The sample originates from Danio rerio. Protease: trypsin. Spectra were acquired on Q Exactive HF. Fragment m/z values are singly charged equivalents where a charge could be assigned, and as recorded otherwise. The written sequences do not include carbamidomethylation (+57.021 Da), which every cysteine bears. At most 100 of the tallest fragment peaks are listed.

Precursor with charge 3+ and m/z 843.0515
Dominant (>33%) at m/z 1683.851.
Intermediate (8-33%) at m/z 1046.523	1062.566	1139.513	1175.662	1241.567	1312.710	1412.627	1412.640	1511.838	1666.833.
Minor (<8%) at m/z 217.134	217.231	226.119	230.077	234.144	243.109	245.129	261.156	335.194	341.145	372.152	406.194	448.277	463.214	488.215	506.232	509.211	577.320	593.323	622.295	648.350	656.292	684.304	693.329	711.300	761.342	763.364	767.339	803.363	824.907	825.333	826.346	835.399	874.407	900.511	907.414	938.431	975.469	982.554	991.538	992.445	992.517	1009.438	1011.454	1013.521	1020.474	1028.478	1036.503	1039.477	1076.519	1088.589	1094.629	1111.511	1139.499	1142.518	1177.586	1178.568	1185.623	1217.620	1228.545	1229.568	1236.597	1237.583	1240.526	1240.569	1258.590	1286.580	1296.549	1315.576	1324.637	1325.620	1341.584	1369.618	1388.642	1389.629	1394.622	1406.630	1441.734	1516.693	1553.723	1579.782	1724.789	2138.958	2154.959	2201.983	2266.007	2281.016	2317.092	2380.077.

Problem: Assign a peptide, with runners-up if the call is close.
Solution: FPQDSLDAHQFTTTINTM[Oxidation]SDNK, near certain, 99%

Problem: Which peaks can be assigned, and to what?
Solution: a2 at 217.13, b2 at 245.13, y2 at 261.16, int PQD at 341.15, y4 at 463.21, b4 at 488.22, b9^2 at 506.23, int PQDSLD at 656.29, y6 at 711.30, y7-CH4SO at 761.34, b7 at 803.36, y7 at 825.33, b8 at 874.41, y8 at 938.43, b9 at 1011.45, y18^2 at 1020.47, y9 at 1039.48, y10-CH4SO at 1076.52, a10 at 1111.51, b10 at 1139.51, y11 at 1241.57, a11 at 1258.59, b11 at 1286.58, y12-CH4SO at 1324.64, b12-H2O at 1369.62, y12 at 1388.64, y13 at 1516.69, y15 at 1724.79, y19 at 2154.96, y20-NH3 at 2266.01, y21 at 2380.08

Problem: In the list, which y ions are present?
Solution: y2, y4, y6, y7, y8, y9, y11, y12, y13, y15, y18, y19 and y21.

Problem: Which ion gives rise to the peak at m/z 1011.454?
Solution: The ion at m/z 1011.454 is b9, corresponding to the first 9 residues (FPQDSLDAH), charge 1+.